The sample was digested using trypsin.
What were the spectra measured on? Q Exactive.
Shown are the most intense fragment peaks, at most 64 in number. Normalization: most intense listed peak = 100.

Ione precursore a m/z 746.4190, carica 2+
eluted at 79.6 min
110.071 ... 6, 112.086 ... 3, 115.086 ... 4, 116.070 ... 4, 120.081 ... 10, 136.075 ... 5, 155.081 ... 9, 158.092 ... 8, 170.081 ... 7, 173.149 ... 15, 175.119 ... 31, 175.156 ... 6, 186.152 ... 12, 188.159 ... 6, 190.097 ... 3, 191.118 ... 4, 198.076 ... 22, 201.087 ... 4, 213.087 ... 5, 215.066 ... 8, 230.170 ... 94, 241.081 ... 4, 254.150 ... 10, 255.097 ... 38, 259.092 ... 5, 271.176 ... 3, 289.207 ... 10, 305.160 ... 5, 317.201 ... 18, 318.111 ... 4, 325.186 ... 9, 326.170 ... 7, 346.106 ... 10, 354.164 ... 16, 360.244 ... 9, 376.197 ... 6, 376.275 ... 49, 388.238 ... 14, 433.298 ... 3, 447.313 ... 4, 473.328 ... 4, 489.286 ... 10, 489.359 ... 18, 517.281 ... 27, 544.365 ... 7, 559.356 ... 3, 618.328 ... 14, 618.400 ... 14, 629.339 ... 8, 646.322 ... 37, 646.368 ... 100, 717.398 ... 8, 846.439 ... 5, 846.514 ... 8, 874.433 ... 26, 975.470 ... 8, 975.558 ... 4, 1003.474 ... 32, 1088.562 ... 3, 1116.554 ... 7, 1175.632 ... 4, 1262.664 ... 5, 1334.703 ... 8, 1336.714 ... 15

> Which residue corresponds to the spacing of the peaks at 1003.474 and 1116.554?
Subtraction gives 113.080, which matches the residue mass of leucine or isoleucine (L/I) (113.084).

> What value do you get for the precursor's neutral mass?
Applying (m/z − 1.00728) × 2 yields 1490.823 Da.

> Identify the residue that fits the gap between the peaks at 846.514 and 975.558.
The gap is 129.044, which matches glutamate (E), residue mass 129.043.

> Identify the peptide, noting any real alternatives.
[TMT6plex]-SAEEVEEIK[TMT6plex] (99%)

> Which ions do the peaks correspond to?
230.17: tag ion | 376.28: y1 | 646.32: b4 | 1003.47: b7 | 517.28: b3 | 874.43: b6 | 317.20: b1 | 489.36: y2 | 618.33: a4 | 388.24: b2 | 618.40: y3 | 289.21: a1 | 489.29: a3 | 360.24: a2 | 846.51: y5 | 1116.55: b8 | 846.44: a6 | 975.56: y6 | 1175.63: y8 | 1088.56: a8

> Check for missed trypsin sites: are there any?
No missed sites.

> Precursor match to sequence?
The calculated m/z equals 746.4190; accordingly, the error equals 0.0 ppm.

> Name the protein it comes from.
Peptidyl-prolyl cis-trans isomerase-like 4 (PPIL4, Q8WUA2), residues 204 to 212.

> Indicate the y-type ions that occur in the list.
y1, y2, y3, y5, y6 and y8.